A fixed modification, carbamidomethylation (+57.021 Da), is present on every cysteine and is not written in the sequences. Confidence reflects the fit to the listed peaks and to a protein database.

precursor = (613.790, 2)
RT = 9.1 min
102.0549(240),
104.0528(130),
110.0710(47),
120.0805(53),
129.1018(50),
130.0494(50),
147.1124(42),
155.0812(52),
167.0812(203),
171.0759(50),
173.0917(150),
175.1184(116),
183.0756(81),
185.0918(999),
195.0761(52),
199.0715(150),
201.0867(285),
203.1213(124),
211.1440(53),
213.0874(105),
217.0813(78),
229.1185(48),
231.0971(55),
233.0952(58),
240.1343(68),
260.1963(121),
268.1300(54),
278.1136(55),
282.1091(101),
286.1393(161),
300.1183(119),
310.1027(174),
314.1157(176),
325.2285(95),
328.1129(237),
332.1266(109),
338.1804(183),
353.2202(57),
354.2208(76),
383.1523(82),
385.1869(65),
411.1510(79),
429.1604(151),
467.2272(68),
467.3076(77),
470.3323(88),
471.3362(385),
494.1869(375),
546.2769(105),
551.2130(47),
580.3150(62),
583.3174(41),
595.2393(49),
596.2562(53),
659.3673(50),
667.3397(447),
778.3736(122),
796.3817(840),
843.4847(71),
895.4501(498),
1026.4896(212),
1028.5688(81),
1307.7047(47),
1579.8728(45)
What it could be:
* EAMVESIEYR (prob. 0.99)
Mods: none
Elemental formula: C52H83N13O19S
Calculated monoisotopic mass: 1225.5649 Da
Neutral mass: 1225.565 Da
Peak identities:
- 102.0549: a1
- 104.0528: immonium M
- 173.0917: a2
- 175.1184: y1
- 183.0756: b2-H2O
- 199.0715: internal ES-H2O
- 201.0867: b2
- 217.0813: internal ES
- 229.1185: internal VE
- 314.1157: b3-H2O
- 332.1266: b3
- 338.1804: y2
- 467.2272: y3
- 667.3397: y5
- 778.3736: y6-H2O
- 796.3817: y6
- 895.4501: y7
- 1026.4896: y8

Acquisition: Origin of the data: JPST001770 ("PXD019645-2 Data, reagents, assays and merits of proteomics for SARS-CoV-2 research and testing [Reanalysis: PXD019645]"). The digestion used trypsin. Analysis was carried out on Orbitrap Fusion Lumos.